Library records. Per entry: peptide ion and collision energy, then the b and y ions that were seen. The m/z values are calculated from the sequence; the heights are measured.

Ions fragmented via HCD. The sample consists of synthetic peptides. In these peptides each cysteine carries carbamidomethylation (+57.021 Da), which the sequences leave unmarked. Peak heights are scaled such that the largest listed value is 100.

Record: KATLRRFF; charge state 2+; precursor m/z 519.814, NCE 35
166.086 | 80 [y1]
200.139 | 40 [b2]
301.187 | 13 [b3]
313.155 | 20 [y2]
363.740 | 100 [b6 2+]
369.724 | 13 [y5 2+]
420.248 | 53 [y6 2+]
437.275 | 60 [b7 2+]
455.767 | 53 [y7 2+]
469.256 | 40 [y3]
570.372 | 20 [b5]
910.526 | 20 [y7]

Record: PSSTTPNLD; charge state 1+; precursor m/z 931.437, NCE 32
185.092 | 6 [b2]
272.124 | 12 [b3]
373.172 | 8 [b4]
458.225 | 100 [y4]
474.219 | 12 [b5]
559.272 | 12 [y5]
685.315 | 9 [b7]
798.399 | 11 [b8]

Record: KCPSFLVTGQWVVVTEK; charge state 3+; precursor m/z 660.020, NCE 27
147.113 | 35 [y1]
276.155 | 10 [y2]
289.133 | 9 [b2]
367.189 | 22 [b6 2+]
377.203 | 46 [y3]
416.723 | 16 [b7 2+]
430.747 | 10 [y7 2+]
467.247 | 24 [b8 2+]
473.218 | 6 [b4]
476.271 | 35 [y4]
494.777 | 9 [y8 2+]
495.758 | 4 [b9 2+]
523.287 | 5 [y9 2+]
573.811 | 10 [y10 2+]
575.340 | 74 [y5]
620.286 | 45 [b5]
623.346 | 8 [y11 2+]
652.826 | 16 [b11 2+]
674.408 | 79 [y6]
702.361 | 8 [b12 2+]
733.370 | 100 [b6]
751.895 | 5 [b13 2+]
801.429 | 4 [b14 2+]
832.439 | 73 [b7]
860.488 | 99 [y7]
916.474 | 4 [b16 2+]
933.486 | 25 [b8]
988.546 | 24 [y8]
1045.568 | 62 [y9]
1118.566 | 30 [b10]
1146.615 | 52 [y10]
1245.684 | 8 [y11]

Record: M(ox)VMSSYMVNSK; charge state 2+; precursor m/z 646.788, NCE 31
147.113 | 22 [y1]
234.145 | 14 [y2]
247.111 | 64 [b2]
348.188 | 38 [y3]
378.152 | 41 [b3]
447.256 | 24 [y4]
465.184 | 2 [b4]
741.360 | 19 [y6]
828.392 | 25 [y7]
915.424 | 72 [y8]
1046.464 | 100 [y9]
1145.533 | 10 [y10]

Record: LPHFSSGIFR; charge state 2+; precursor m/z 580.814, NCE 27
175.119 | 2 [y1]
211.144 | 3 [b2]
348.203 | 5 [b3]
475.746 | 100 [y8 2+]
495.271 | 2 [b4]
524.272 | 32 [y9 2+]
579.325 | 3 [y5]
666.357 | 15 [y6]
813.425 | 20 [y7]
950.484 | 13 [y8]

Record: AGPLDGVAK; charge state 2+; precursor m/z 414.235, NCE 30
129.066 | 9 [b2]
147.113 | 8 [y1]
218.150 | 11 [y2]
226.119 | 4 [b3]
317.218 | 1 [y3]
350.205 | 100 [y7 2+]
374.240 | 13 [y4]
378.716 | 11 [y8 2+]
489.267 | 38 [y5]
602.351 | 45 [y6]
699.404 | 17 [y7]
756.425 | 9 [y8]

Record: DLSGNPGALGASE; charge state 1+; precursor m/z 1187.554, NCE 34
148.060 | 1 [y1]
229.118 | 6 [b2]
235.092 | 7 [y2]
306.130 | 2 [y3]
316.150 | 5 [b3]
363.151 | 3 [y4]
373.172 | 2 [b4]
476.235 | 12 [y5]
487.215 | 12 [b5]
547.272 | 3 [y6]
584.267 | 2 [b6]
604.294 | 2 [y7]
641.289 | 5 [b7]
701.346 | 100 [y8]
712.326 | 23 [b8]
825.410 | 10 [b9]
882.432 | 4 [b10]
953.469 | 3 [b11]

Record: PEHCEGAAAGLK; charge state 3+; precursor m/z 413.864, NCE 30
147.113 | 85 [y1]
182.584 | 15 [b3 2+]
227.103 | 7 [b2]
230.150 | 4 [y5 2+]
260.197 | 24 [y2]
262.600 | 28 [b4 2+]
265.668 | 2 [y6 2+]
317.218 | 72 [y3]
327.121 | 42 [b5 2+]
355.632 | 88 [b6 2+]
364.162 | 62 [b3]
388.255 | 93 [y4]
391.150 | 40 [b7 2+]
426.669 | 27 [b8 2+]
438.716 | 4 [y9 2+]
459.293 | 100 [y5]
462.187 | 5 [b9 2+]
507.245 | 15 [y10 2+]
524.192 | 22 [b4]
530.330 | 43 [y6]
571.767 | 9 [y11 2+]
587.351 | 97 [y7]
653.235 | 9 [b5]
710.256 | 39 [b6]
716.394 | 23 [y8]
781.293 | 42 [b7]
852.331 | 21 [b8]
876.424 | 21 [y9]
923.368 | 1 [b9]
980.389 | 22 [b10]